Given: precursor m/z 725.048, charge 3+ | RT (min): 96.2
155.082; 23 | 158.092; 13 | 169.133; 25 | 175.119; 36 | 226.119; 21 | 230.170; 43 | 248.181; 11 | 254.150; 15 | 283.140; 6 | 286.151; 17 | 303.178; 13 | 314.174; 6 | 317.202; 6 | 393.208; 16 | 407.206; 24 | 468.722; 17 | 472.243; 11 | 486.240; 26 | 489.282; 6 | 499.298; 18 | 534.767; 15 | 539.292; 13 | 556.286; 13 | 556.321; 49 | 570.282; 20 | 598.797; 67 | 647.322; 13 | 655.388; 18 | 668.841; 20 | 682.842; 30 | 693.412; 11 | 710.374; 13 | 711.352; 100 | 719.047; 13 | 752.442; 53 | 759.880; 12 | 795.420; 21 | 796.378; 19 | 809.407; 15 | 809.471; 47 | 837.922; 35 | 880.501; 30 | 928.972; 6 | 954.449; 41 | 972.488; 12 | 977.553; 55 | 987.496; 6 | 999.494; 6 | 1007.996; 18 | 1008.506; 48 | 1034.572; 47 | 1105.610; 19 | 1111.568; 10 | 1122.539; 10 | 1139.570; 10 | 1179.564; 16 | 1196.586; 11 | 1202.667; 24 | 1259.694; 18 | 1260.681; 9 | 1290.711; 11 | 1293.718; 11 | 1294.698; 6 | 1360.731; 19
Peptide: (+229.16)-SGD(-18.01)RGETGPAGPAGPVGPVGAR
How sure: fair
Observed mass: 2172.122 Da
Matched peaks:
- 175.119: y1
- 303.178: y3
- 499.298: y5
- 556.321: y6
- 655.388: y7
- 752.442: y8
- 880.501: y10
- 977.553: y11
- 489.282: y11++
- 1034.572: y12
- 1105.610: y13
- 1202.667: y14
- 1259.694: y15
- 1360.731: y16
- 928.972: y21++
- 317.202: b1
- 314.174: b4++
- 407.206: b6++
- 486.240: b8++
- 534.767: b9++
- 1139.570: b10
- 570.282: b10++
- 1196.586: b11
- 598.797: b11++
- 647.322: b12++
- 682.842: b13++
- 711.352: b14++
- 759.880: b15++
- 809.407: b16++
- 837.922: b17++
- 158.092: y1-NH3
- 286.151: y3-NH3
- 539.292: y6-NH3
- 796.378: b6-NH3
- 954.449: b8-NH3
- 1122.539: b10-NH3
- 1179.564: b11-NH3
- 1111.568: a10
- 719.047: prec-H2O+++
- 155.082: internal-GP
- 226.119: internal-GPA
- 254.150: internal-GPV
- 283.140: internal-GPAG
- 230.170: tag ion

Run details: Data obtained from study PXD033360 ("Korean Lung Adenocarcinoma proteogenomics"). Taxonomy: Homo sapiens. Experimental condition: material: lung tissue; clinical group: never-smoker lung adenocarcinoma without EGFR or ALK alteration; extract: tryptic peptides, high-pH reversed-phase fraction, global proteome; fraction: 20. Digest: trypsin. Which instrument and fragmentation? Q Exactive and HCD.